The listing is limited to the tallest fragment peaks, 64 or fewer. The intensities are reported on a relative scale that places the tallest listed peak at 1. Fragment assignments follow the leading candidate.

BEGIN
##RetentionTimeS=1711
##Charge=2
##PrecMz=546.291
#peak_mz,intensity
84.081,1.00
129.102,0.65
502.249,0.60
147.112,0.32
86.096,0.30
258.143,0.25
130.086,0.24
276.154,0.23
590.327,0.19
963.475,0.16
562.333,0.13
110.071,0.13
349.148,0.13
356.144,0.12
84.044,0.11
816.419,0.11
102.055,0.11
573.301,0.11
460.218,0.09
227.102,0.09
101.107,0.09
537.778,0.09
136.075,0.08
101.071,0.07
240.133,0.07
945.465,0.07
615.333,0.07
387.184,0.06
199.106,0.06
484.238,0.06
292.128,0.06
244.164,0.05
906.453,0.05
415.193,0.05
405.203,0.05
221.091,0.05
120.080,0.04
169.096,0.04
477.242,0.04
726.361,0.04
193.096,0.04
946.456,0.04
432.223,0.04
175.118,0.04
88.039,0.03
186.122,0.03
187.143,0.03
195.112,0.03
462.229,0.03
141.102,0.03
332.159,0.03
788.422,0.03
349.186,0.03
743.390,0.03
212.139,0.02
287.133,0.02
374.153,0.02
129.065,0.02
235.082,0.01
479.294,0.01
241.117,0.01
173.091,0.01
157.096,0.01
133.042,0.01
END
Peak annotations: 147.112 -> y1, 276.154 -> y2, 502.249 -> y4, 615.333 -> y5, 743.390 -> y6, 906.453 -> y7, 963.475 -> y8, 186.122 -> b2, 349.186 -> b3, 477.242 -> b4, 590.327 -> b5, 816.419 -> b7, 945.465 -> b8, 129.102 -> y1-H2O, 130.086 -> y1-NH3, 258.143 -> y2-H2O, 387.184 -> y3-H2O, 484.238 -> y4-H2O, 726.361 -> y6-NH3, 946.456 -> y8-NH3, 169.096 -> b2-NH3, 332.159 -> b3-NH3, 460.218 -> b4-NH3, 573.301 -> b5-NH3, 101.107 -> a1, 562.333 -> a5, 788.422 -> a7, 537.778 -> parent-NH3 2+, 193.096 -> internal GY-CO, 199.106 -> internal PE-CO, 221.091 -> internal GY, 227.102 -> internal PE, 292.128 -> internal YQ, 349.148 -> internal GYQ, 356.144 -> internal PEE, 84.044 -> imm E-H2O, 84.081 -> imm K-NH3, 86.096 -> imm L/I, 101.071 -> imm Q, 102.055 -> imm E, 136.075 -> imm Y
Shortlist:
- KGYQIPEEK - near certain, 99%
PTMs: none; Molecular formula: C49H78N12O16; Monoisotopic mass: 1090.5659 Da; Cleavages seen: 7 of 8; Protein: Oxaloacetate tautomerase FAHD1, mitochondrial (MEDL_37561, A0A8S3T1B3); Residues: 77-85; Taxon: Mytilus edulis; Neutral mass: 1090.567 Da; Residues the ladder does not order: P6-E7

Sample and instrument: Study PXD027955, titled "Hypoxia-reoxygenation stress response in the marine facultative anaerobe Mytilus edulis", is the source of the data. The sample under study is from Mytilus edulis. Experimental condition: material: digestive gland mitochondria; extract: phosphoprotein enrichment; treatment: hypoxia-reoxygenation (10 min anoxia, 15 min reoxygenation). Protease used: trypsin. Instrument: Q Exactive.